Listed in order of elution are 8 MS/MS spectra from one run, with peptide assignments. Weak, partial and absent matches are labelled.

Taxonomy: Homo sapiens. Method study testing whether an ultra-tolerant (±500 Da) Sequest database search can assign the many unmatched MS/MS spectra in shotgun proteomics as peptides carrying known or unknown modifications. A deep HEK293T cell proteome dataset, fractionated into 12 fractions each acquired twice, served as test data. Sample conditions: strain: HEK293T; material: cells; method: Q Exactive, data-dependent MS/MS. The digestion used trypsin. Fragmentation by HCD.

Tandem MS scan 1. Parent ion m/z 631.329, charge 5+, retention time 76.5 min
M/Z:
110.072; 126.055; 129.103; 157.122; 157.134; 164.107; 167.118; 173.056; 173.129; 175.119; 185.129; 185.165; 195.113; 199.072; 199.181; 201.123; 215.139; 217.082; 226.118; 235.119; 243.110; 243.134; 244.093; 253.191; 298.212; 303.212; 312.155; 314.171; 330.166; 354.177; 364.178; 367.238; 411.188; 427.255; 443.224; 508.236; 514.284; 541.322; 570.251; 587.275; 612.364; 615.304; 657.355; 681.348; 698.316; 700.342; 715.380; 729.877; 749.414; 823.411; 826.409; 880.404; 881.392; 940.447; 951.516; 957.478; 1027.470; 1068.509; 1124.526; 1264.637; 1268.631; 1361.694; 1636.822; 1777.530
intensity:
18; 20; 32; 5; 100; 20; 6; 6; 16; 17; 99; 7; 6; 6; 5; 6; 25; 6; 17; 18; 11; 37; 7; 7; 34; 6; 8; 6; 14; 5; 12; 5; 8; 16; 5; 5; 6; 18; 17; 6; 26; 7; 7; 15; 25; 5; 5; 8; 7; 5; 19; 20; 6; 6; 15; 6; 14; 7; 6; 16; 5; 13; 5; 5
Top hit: ALIESLNQKPQTAGDQPPPTDTTHATHRK
Confidence in the match: 0.90
Labelled peaks: 110.072 -> immonium H | 129.103 -> y1-H2O | 157.134 -> a2 | 167.118 -> b2-H2O | 173.056 -> int. GD | 173.129 -> int. SL-CO | 185.129 -> b2 | 195.113 -> int. PP | 199.072 -> int. ES-H2O | 201.123 -> int. SL | 215.139 -> int. IE-CO | 217.082 -> int. ES | 226.118 -> int. PQ | 243.110 -> int. NQ | 243.134 -> int. IE | 244.093 -> int. DQ | 298.212 -> b3 | 303.212 -> y2 | 312.155 -> int. IES-H2O | 330.166 -> int. IES | 411.188 -> int. PPTD | 427.255 -> b4 | 443.224 -> int. SLNQ | 514.284 -> b5 | 541.322 -> y4 | 570.251 -> int. PQTAGD | 612.364 -> y5 | 681.348 -> y12++ | 729.877 -> y13++ | 749.414 -> y6 | 951.516 -> y8 | 1264.637 -> y11 | 1361.694 -> y12

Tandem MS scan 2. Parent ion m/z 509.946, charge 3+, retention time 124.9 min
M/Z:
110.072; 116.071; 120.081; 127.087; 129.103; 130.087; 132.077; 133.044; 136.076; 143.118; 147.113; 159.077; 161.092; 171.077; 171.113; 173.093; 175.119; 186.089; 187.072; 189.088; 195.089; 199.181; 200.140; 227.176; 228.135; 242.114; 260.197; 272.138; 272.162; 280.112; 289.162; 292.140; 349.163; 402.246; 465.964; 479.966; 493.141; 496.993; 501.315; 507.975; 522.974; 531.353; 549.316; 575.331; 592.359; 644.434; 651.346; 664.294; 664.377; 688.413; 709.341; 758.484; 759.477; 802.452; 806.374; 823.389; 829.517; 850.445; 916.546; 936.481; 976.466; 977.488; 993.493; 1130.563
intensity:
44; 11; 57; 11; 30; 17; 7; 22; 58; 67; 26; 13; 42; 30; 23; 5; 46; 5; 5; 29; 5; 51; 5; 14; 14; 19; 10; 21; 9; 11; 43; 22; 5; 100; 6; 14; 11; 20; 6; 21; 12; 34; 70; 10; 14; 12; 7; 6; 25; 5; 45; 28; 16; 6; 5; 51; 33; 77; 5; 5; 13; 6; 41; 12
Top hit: [Carbamyl]-ILKHGINC[Carbamidomethyl]FINR
Confidence in the match: 0.98
Labelled peaks: 110.072 -> immonium H | 120.081 -> immonium F | 129.103 -> a1 | 133.044 -> immonium C(cam) | 143.118 -> int. GI-CO | 171.113 -> int. GI | 175.119 -> y1 | 195.089 -> int. HG | 200.140 -> int. IN-CO | 228.135 -> int. IN | 272.138 -> y2-NH3 | 289.162 -> y2 | 402.246 -> y3 | 549.316 -> y4 | 575.331 -> b5-NH3 | 592.359 -> b5 | 688.413 -> b6-NH3 | 709.341 -> y5 | 802.452 -> b7-NH3 | 823.389 -> y6 | 936.481 -> y7 | 976.466 -> y8-NH3 | 993.493 -> y8 | 1130.563 -> y9

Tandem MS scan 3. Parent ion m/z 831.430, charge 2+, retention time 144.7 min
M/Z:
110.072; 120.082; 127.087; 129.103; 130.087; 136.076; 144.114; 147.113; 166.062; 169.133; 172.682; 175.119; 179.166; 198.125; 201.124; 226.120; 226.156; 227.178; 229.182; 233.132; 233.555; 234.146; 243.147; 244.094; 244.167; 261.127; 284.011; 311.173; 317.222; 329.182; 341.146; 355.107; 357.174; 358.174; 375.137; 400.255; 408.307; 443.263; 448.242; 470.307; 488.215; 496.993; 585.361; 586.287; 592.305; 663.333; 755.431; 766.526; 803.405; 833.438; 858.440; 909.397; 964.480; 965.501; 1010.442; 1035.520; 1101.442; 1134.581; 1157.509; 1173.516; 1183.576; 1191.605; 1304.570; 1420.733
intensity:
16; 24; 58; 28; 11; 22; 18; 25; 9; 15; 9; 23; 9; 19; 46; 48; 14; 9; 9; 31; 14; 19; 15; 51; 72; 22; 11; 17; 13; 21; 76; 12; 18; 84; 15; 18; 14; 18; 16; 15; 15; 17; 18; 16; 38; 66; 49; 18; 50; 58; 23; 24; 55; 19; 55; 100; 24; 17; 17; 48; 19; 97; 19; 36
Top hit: K[Carbamyl]ADIGVAMGIAGSDVSK
Confidence in the match: 0.60
Alternatives: [Carbamyl]-KADIGVAMGIAGSDVSK (0.35)
Labelled peaks, assuming the first: 129.103 -> y1-H2O | 130.087 -> y1-NH3 | 144.114 -> a1 | 147.113 -> y1 | 226.120 -> b2-NH3 | 234.146 -> y2 | 243.147 -> b2 | 329.182 -> int. IAGS | 341.146 -> b3-NH3 | 358.174 -> b3 | 448.242 -> y4 | 663.333 -> y7 | 833.438 -> y9 | 964.480 -> y10 | 1035.520 -> y11 | 1134.581 -> y12 | 1191.605 -> y13

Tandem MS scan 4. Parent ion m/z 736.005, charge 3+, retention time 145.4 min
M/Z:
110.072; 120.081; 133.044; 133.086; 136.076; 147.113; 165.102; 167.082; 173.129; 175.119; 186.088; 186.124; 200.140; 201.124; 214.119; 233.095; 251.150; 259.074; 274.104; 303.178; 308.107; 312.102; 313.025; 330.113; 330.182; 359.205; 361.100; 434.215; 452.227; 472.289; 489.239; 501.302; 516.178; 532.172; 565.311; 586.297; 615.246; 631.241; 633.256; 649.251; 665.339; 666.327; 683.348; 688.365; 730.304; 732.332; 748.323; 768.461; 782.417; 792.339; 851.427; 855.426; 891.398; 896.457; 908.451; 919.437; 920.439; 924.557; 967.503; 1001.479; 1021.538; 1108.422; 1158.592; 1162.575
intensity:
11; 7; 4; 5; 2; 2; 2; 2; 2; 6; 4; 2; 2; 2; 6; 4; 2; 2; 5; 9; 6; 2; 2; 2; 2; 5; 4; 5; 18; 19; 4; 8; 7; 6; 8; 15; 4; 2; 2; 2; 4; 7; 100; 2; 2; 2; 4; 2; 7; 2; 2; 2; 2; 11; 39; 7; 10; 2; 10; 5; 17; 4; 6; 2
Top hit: EM[Oxidation]SADVVC[Carbamidomethyl]MSLANVPPGEQR
Confidence in the match: 0.85
Alternatives: EMSADVVC[Carbamidomethyl]M[Oxidation]SLANVPPGEQR (0.10)
Labelled peaks, assuming the first: 133.044 -> immonium C(cam) | 173.129 -> int. SL-CO | 175.119 -> y1 | 186.088 -> int. AN | 186.124 -> int. NV-CO | 201.124 -> int. SL | 214.119 -> int. NV | 259.074 -> b2-H2O | 274.104 -> int. SAD | 303.178 -> y2 | 489.239 -> y4 | 532.172 -> b5-H2O | 586.297 -> y5 | 631.241 -> b6-H2O | 649.251 -> b6 | 665.339 -> y6-H2O | 666.327 -> y6-NH3 | 683.348 -> y6 | 730.304 -> b7-H2O | 748.323 -> b7 | 782.417 -> y7 | 896.457 -> y8 | 967.503 -> y9 | 1108.422 -> b10-H2O

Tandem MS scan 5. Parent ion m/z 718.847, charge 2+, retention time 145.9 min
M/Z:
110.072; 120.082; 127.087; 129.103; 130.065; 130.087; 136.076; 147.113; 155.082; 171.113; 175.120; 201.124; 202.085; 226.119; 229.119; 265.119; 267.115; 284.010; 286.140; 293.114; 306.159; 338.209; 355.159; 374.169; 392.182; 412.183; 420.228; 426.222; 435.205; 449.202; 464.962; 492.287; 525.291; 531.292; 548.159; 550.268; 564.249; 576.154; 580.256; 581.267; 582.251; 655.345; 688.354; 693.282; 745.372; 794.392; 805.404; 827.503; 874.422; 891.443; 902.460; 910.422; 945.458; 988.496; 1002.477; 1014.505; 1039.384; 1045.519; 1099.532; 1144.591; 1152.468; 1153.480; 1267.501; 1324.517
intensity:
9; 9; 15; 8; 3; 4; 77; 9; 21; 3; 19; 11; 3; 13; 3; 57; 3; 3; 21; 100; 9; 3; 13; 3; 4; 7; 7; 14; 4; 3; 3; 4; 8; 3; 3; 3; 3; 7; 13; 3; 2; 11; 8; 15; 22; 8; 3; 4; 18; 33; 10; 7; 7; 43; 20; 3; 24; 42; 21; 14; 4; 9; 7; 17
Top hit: YEVGPPTLC[Carbamidomethyl]C[Carbamidomethyl]LK
Confidence in the match: 0.99
Labelled peaks: 127.087 -> int. GP-CO | 129.103 -> y1-H2O | 130.087 -> y1-NH3 | 136.076 -> immonium Y | 147.113 -> y1 | 155.082 -> int. GP | 201.124 -> int. EV-CO | 229.119 -> int. EV | 265.119 -> a2 | 286.140 -> int. EVG | 293.114 -> b2 | 374.169 -> b3-H2O | 392.182 -> b3 | 420.228 -> y3 | 449.202 -> b4 | 580.256 -> y4 | 794.392 -> y6 | 874.422 -> y7-NH3 | 891.443 -> y7 | 988.496 -> y8 | 1045.519 -> y9 | 1144.591 -> y10

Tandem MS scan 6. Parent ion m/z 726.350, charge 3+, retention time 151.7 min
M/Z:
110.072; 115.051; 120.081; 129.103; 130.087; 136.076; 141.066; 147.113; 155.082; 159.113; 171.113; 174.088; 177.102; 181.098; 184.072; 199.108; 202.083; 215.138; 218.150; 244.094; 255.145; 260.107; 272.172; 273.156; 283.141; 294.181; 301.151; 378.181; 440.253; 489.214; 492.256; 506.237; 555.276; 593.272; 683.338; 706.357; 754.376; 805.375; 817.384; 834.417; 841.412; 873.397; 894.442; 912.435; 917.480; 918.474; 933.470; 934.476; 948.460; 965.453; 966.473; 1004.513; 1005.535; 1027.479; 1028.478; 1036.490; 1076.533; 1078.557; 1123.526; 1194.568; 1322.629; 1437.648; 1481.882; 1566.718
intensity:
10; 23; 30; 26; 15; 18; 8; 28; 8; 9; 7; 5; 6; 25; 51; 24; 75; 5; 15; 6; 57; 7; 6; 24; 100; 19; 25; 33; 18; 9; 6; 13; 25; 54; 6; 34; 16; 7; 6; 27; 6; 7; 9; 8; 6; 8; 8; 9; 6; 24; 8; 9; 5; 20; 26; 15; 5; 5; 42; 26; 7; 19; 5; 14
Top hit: [Carbamyl]-ASVPTIQDQASAMQLSQC[Carbamidomethyl]AK
Confidence in the match: 0.99
Labelled peaks: 115.051 -> b1 | 129.103 -> y1-H2O | 130.087 -> y1-NH3 | 147.113 -> y1 | 171.113 -> int. PT-CO | 174.088 -> a2 | 181.098 -> int. PT-H2O | 184.072 -> b2-H2O | 199.108 -> int. PT | 202.083 -> b2 | 215.138 -> int. TI | 218.150 -> y2 | 244.094 -> int. QD | 260.107 -> int. MQ | 273.156 -> a3 | 283.141 -> b3-H2O | 301.151 -> b3 | 378.181 -> y3 | 440.253 -> int. PTIQ | 489.214 -> y4-NH3 | 506.237 -> y4 | 555.276 -> int. PTIQD | 593.272 -> y5 | 683.338 -> int. PTIQDQ | 706.357 -> y6 | 817.384 -> y7-NH3 | 834.417 -> y7 | 965.453 -> y8 | 1036.490 -> y9 | 1123.526 -> y10 | 1194.568 -> y11 | 1322.629 -> y12 | 1437.648 -> y13

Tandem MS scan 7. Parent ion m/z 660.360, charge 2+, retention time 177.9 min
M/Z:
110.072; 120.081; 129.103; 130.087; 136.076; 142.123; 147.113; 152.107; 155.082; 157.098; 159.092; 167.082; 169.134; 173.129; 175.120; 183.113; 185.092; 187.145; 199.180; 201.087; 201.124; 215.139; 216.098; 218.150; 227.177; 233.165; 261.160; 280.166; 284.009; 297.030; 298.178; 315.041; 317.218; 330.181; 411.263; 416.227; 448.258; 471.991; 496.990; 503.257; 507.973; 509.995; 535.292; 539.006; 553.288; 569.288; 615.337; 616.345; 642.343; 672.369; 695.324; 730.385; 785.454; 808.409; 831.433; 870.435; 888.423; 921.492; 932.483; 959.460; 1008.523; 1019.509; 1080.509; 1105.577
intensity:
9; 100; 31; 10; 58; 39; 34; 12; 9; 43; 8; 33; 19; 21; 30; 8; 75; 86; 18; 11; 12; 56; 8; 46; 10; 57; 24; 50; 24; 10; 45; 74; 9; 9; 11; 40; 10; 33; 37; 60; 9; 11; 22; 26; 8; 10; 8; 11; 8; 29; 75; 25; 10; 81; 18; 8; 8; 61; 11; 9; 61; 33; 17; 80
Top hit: LTPSLLC[Carbamidomethyl]SMVAK
Confidence in the match: 0.99
Labelled peaks: 129.103 -> y1-H2O | 130.087 -> y1-NH3 | 147.113 -> y1 | 187.145 -> a2 | 201.124 -> y2-NH3 | 215.139 -> b2 | 218.150 -> y2 | 280.166 -> int. PSL-H2O | 298.178 -> int. PSL | 317.218 -> y3 | 411.263 -> int. PSLL | 448.258 -> y4 | 535.292 -> y5 | 553.288 -> y10++ | 695.324 -> y6 | 808.409 -> y7 | 921.492 -> y8 | 1008.523 -> y9 | 1105.577 -> y10

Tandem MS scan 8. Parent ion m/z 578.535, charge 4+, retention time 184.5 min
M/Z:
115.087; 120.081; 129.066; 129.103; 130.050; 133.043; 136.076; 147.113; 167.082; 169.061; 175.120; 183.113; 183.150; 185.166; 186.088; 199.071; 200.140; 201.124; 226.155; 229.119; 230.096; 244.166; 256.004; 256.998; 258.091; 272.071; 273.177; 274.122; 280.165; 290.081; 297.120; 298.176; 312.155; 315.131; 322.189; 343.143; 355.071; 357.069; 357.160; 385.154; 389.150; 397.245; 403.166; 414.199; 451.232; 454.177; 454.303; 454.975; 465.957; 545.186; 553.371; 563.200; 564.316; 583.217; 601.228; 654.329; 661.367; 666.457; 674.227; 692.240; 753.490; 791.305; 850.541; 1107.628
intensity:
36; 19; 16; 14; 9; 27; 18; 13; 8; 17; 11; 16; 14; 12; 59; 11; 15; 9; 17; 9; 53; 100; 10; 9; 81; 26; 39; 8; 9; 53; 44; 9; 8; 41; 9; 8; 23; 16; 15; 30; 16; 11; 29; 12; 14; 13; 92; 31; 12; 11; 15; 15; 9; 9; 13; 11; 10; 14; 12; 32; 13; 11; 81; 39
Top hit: EC[Carbamidomethyl]IC[Carbamidomethyl]EVEGQVPC[Carbamidomethyl]PSLVPLPK
Confidence in the match: 0.99
Labelled peaks: 129.103 -> y1-H2O | 133.043 -> immonium C(cam) | 147.113 -> y1 | 226.155 -> y2-H2O | 244.166 -> y2 | 272.071 -> b2-H2O | 280.165 -> int. PSL-H2O | 290.081 -> b2 | 297.120 -> int. EGQ-H2O | 298.176 -> int. PSL | 315.131 -> int. EGQ | 357.160 -> int. VPC[Carbamidomethyl] | 385.154 -> b3-H2O | 389.150 -> int. C[Carbamidomethyl]EV | 397.245 -> int. PSLV | 403.166 -> b3 | 414.199 -> int. VEGQ | 454.303 -> y4 | 545.186 -> b4-H2O | 553.371 -> y5 | 563.200 -> b4 | 654.329 -> int. PC[Carbamidomethyl]PSLV | 666.457 -> y6 | 674.227 -> b5-H2O | 692.240 -> b5 | 753.490 -> y7 | 791.305 -> b6 | 850.541 -> y8 | 1107.628 -> y10